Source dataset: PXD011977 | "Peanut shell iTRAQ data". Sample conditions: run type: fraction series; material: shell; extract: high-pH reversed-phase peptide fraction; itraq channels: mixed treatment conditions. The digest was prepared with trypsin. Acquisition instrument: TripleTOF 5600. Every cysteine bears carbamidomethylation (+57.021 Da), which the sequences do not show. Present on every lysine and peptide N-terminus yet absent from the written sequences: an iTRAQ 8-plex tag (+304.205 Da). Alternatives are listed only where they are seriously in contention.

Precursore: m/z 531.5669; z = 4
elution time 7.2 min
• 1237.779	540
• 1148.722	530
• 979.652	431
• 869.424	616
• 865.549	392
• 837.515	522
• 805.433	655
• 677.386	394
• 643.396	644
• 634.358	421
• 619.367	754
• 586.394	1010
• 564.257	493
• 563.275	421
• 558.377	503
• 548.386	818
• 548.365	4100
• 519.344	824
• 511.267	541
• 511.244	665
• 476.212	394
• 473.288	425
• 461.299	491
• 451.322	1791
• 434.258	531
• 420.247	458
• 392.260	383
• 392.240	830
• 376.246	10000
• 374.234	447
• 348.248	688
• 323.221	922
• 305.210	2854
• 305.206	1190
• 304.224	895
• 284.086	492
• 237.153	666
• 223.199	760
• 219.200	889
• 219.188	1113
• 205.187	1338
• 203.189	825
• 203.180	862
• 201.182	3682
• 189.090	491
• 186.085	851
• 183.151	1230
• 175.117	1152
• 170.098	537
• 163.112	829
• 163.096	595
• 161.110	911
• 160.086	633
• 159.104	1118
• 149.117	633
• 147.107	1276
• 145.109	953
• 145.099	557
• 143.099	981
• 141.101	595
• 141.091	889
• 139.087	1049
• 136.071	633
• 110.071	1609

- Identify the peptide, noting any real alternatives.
    APLGQDAEGKPK - firm

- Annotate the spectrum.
  b_1 (376.246); y_2 (548.365); intact tag (305.210); y_1 (451.322); b_3 (586.394); y_4^2+ (519.344); int. EGK (619.367); a_1 (348.248); int. PLGQD (511.244); b_4 (643.396); y_6 (1237.779); y_5-H2O (1148.722); a_3 (558.377)

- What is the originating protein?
  NADH-cytochrome b5 reductase (Ahy_B10g100658, A0A444WXE2), residues 125 to 136.

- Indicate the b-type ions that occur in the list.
  b1, b3 and b4.

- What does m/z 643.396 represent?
  That peak, m/z 643.396, is b_4: the first 4 residues (APLG), charge 1+.